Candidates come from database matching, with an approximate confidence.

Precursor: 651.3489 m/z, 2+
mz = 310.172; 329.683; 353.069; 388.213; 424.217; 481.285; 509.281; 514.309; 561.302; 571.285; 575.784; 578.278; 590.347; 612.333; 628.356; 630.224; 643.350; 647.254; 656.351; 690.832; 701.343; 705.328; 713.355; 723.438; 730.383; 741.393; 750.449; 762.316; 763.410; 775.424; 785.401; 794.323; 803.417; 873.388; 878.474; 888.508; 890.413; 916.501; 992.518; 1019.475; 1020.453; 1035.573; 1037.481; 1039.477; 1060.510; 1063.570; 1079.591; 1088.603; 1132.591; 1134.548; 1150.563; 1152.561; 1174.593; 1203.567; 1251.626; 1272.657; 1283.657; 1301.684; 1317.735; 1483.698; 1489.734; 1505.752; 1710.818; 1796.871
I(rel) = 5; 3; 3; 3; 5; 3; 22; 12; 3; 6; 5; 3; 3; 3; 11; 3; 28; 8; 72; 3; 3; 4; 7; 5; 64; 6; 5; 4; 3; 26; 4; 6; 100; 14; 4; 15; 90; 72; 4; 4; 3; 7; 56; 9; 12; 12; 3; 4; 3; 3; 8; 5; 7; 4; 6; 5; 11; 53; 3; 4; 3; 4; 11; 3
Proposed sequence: KLGFDVAFNYK
Confidence: probable
Molecular formula: C63H92N14O16
Theoretical neutral mass: 1300.6816 Da
Precursor mass error: +1.3 ppm
Explained intensity: 14%
Bond coverage: 5 of 10
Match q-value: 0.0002
Species: Mus musculus
Order taken from the database: K1-L2, G3-D5, V6-A7, Y10-K11
Ions assigned: y2+ = 310.172 | y3+ = 424.217 | b5+ = 561.302 | y4+ = 571.285 | b6-NH3+ = 643.350 | y6+ = 741.393 | b8+ = 878.474 | b9+ = 992.518 | y9+ = 1060.510 | p+ = 1301.684

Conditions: The sample material stems from Mus musculus. Conditions of this sample: treatment: proximity-dependent biotinylation of Lima1 interactors; extract: anti-biotin antibody enrichment of biotinylated peptides. Peptides were generated by digestion with trypsin. Acquisition instrument: timsTOF Pro. Peaks come from MaxQuant's processed lists, in which most multiply charged fragments are given as 1+.